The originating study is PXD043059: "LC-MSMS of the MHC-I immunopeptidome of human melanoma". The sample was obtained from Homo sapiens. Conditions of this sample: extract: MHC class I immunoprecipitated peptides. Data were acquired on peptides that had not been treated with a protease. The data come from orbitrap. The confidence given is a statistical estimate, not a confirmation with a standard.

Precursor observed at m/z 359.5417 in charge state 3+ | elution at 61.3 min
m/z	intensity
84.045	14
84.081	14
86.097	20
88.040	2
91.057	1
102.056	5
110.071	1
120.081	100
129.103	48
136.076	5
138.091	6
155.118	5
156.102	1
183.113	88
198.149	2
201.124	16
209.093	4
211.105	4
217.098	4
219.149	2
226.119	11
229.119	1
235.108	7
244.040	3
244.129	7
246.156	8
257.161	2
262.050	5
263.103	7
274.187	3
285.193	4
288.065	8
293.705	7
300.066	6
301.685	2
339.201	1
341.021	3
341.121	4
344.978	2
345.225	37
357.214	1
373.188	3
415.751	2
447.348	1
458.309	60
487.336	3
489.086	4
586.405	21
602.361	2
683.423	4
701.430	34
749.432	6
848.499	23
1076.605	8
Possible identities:
#1 EVFDKLARV	0.99
Modifications: none; Chemical formula: C49H81N13O14; Monoisotopic mass: 1075.6026 Da; Share of listed intensity explained: 63%; Observed mass: 1075.603 Da; Order not fixed by the main ion series: E1-V2, R8-V9
Ion assignments:
y2+	274.187
y3+	345.225
y4+	458.309
y5+	586.405
y5++	293.705
y6+	701.430
y7+	848.499
b2+	229.119
y2-NH3+	257.161
y5-NH3++	285.193
y6-H2O+	683.423
y7-H2O++	415.751
b2-H2O+	211.105
a1+	102.056
a2+	201.124
prec+	1076.605
internal-FD-CO	235.108
internal-DK	244.129
internal-FD	263.103
internal-DKL	357.214
immonium E-H2O	84.045
immonium K-NH3	84.081
immonium L/I	86.097
immonium D	88.040
immonium F	120.081